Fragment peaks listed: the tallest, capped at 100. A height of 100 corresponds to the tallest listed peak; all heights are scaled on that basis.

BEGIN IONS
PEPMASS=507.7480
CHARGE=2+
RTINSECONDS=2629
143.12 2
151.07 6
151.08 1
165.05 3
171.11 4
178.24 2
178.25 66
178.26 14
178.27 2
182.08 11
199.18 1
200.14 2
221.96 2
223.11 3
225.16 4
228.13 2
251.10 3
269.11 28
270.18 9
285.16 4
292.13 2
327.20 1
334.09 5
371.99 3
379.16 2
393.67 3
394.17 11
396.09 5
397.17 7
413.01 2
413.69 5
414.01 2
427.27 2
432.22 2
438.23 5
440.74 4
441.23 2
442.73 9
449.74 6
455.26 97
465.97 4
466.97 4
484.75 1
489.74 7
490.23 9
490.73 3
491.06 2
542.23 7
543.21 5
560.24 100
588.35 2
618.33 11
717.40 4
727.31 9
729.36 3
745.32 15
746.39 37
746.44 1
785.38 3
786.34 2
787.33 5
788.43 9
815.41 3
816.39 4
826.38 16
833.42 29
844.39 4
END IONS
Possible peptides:
- AVVGQYQSY [0.99]
PTMs: none | Theoretical neutral mass: 1013.4818 Da | Mass error: -0.4 ppm | Explained intensity: 65% | Taxon: Homo sapiens | Precursor neutral mass: 1013.481 Da
Annotated peaks: 143.12 [a2], 171.11 [b2], 182.08 [y1], 251.10 [y2-H2O], 269.11 [y2], 270.18 [b3], 285.16 [VGQ internal], 292.13 [QY internal], 327.20 [b4], 379.16 [y3-H2O], 397.17 [y3], 427.27 [a5], 438.23 [b5-NH3], 455.26 [b5], 542.23 [y4-H2O], 543.21 [y4-NH3], 560.24 [y4], 618.33 [b6], 727.31 [y6-H2O], 729.36 [b7-NH3], 745.32 [y6], 746.39 [b7], 815.41 [b8-H2O], 816.39 [b8-NH3], 826.38 [y7-H2O], 833.42 [b8], 844.39 [y7]

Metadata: This one is from Homo sapiens. Sample conditions: material: brain tumor tissue; clinical group: medulloblastoma; extract: HLA class I immunoprecipitation (W6/32). The analysis was done without digesting the sample with a protease. Which instrument and fragmentation? Orbitrap Fusion Lumos and CID.